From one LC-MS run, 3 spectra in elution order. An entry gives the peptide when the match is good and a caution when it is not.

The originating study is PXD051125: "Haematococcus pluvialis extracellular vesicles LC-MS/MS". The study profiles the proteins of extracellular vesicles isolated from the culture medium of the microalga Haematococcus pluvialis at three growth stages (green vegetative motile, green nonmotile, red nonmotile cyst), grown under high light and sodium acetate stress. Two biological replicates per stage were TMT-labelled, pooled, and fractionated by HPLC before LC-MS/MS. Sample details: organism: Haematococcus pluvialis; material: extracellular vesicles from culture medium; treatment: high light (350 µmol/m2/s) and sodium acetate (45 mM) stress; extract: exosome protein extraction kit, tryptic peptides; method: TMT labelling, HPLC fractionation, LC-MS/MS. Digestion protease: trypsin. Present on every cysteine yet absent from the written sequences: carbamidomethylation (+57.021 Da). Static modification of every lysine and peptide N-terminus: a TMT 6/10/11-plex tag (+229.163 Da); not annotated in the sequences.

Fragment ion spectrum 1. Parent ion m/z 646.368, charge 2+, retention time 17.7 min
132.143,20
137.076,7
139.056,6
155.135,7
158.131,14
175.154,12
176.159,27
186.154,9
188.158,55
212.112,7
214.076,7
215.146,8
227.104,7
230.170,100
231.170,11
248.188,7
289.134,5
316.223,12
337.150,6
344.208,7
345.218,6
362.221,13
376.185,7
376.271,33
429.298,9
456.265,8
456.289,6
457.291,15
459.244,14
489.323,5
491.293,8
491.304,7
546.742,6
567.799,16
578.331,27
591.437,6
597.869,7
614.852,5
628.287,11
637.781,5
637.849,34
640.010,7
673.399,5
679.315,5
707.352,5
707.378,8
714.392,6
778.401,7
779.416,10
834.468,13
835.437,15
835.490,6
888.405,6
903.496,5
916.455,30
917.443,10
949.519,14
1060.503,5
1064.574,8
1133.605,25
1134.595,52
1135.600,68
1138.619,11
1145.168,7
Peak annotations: y1 (376.271) | y2 (491.304) | y3 (578.331) | y4 (707.378) | y5 (778.401) | y6 (835.437) | b1 (344.208) | b2 (457.291) | b5 (714.392) | b7 (916.455) | a1 (316.223) | a2 (429.298) | p-NH3 2+ (637.849) | whole tag (230.170)
Assignment: NLGAESDK
Match confidence: 0.95
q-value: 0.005 | Neutral mass: 1290.721 Da | Order not shown by the fragments: none

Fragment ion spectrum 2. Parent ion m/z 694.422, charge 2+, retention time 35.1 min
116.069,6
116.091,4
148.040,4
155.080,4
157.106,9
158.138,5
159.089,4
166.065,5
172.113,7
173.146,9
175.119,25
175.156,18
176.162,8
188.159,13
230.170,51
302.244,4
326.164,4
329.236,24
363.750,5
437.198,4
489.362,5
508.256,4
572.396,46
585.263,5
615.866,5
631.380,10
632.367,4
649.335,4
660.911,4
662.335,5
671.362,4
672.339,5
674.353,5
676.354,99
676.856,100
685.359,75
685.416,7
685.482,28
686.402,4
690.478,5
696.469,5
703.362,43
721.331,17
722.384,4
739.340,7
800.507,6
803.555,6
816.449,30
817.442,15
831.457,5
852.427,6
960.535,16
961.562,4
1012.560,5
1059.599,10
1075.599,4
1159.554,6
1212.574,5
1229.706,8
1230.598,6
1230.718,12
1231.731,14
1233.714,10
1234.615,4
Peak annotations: y3 (572.396) | y4 (685.482) | y5 (800.507) | y6 (960.535) | y7 (1059.599) | b1 (329.236) | b4 (703.362) | b5 (816.449) | b7 (1012.560) | b4-H2O (685.359) | p-H2O 2+ (685.416) | whole tag (230.170)
Assignment: VVCDIPVK
Match confidence: 0.90
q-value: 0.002 | Neutral mass: 1386.829 Da | Order not shown by the fragments: P6-V7

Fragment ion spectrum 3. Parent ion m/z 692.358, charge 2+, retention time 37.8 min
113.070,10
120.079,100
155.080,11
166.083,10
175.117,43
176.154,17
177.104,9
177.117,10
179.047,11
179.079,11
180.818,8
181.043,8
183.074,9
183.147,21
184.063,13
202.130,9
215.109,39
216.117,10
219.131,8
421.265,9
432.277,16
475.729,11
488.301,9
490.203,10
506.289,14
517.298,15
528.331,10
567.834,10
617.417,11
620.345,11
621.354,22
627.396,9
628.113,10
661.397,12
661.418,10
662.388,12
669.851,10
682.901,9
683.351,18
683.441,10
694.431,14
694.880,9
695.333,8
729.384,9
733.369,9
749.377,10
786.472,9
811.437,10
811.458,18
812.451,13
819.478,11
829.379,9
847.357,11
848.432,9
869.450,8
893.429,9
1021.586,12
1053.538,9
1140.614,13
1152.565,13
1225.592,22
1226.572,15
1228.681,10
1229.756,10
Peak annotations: y1 (175.117) | y6 (620.345) | b2 (506.289) | b8 (1152.565) | p-H2O 2+ (683.351) | immonium F (120.079)
Assignment: FEEEGFALGR
Match confidence: 0.35
Neutral mass: 1382.701 Da